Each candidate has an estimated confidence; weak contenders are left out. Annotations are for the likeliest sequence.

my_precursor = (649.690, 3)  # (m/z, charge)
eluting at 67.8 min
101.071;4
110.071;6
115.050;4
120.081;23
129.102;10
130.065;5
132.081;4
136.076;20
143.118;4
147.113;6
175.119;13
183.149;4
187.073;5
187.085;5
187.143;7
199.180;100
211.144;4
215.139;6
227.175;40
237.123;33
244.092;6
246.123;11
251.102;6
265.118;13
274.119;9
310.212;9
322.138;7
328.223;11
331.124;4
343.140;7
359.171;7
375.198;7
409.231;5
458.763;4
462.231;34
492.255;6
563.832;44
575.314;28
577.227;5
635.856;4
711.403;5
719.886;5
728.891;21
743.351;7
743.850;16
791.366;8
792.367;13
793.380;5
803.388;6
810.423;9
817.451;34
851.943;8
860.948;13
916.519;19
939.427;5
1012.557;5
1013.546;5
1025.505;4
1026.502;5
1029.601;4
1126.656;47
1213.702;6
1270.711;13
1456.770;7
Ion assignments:
  175.119 y1
  375.198 y3
  462.231 y4
  575.314 y5
  817.451 y6
  409.231 y6^2
  916.519 y7
  458.763 y7^2
  1029.601 y8
  1126.656 y9
  563.832 y9^2
  1270.711 y11
  635.856 y11^2
  1456.770 y13
  728.891 y13^2
  810.423 y14^2
  860.948 y15^2
  227.175 b2
  328.223 b3
  719.886 y13-H2O^2
  851.943 y15-H2O^2
  310.212 b3-H2O
  803.388 b8-H2O
  199.180 a2
  183.149 int PL-CO
  187.073 int GE
  187.143 int IT-CO
  211.144 int PL
  215.139 int IT
  237.123 int TY-CO
  244.092 int GEG
  265.118 int TY
  322.138 int TYG
  331.124 int GEGS
  136.076 Y immonium
Peptide candidates:
1. LITYGEGSPLVK[GG]ISAER (confidence 99%)
Mods: a diglycine remnant of ubiquitin on K12; Matched intensity: 74%; Cleavages seen: 12 of 16; Measured neutral mass: 1946.048 Da

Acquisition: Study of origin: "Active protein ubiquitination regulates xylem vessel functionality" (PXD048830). The sample derives from Arabidopsis thaliana. Digestion enzyme: trypsin. Spectra were recorded on Q Exactive Plus using HCD fragmentation.